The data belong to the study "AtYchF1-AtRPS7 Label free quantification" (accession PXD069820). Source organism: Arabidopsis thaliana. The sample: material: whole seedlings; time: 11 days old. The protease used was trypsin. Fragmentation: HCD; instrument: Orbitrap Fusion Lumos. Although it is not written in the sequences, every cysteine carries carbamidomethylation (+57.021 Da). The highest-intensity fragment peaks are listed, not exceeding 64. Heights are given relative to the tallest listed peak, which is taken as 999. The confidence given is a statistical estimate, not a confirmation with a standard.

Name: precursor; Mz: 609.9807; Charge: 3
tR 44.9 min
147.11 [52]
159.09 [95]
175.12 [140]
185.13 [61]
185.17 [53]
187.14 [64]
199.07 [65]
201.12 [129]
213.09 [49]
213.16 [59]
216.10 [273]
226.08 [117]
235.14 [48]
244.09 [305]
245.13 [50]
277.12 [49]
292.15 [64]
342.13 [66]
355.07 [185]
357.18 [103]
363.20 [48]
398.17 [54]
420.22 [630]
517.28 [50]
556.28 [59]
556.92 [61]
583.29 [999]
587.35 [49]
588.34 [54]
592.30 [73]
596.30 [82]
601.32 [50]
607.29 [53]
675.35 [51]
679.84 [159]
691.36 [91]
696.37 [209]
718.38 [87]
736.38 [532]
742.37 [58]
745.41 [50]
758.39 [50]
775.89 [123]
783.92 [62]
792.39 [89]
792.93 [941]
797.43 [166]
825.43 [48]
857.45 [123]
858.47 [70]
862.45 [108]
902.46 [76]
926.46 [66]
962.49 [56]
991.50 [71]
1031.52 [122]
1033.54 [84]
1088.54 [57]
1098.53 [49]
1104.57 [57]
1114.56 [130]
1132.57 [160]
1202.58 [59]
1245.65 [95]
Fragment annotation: 175.12 is y1; 216.10 is a2; 226.08 is b2-18; 244.09 is b2; 245.13 is y2-17; 277.12 is int FE; 292.15 is y5^2+; 357.18 is b3; 363.20 is y3; 420.22 is y4; 583.29 is y5; 679.84 is y11^2+; 696.37 is y6; 736.38 is y12^2+; 783.92 is y13-18^2+; 792.93 is y13^2+; 857.45 is y14^2+; 926.46 is y8; 1031.52 is b8; 1104.57 is a9; 1114.56 is b9-18; 1132.57 is b9; 1245.65 is b10
Assignment: NEIIRFEETLYGTSR - high
Modifications: none | Elemental formula: C80H126N22O27 | Mass error: +2.2 ppm | Share of listed intensity explained: 65% | Measured neutral mass: 1826.920 Da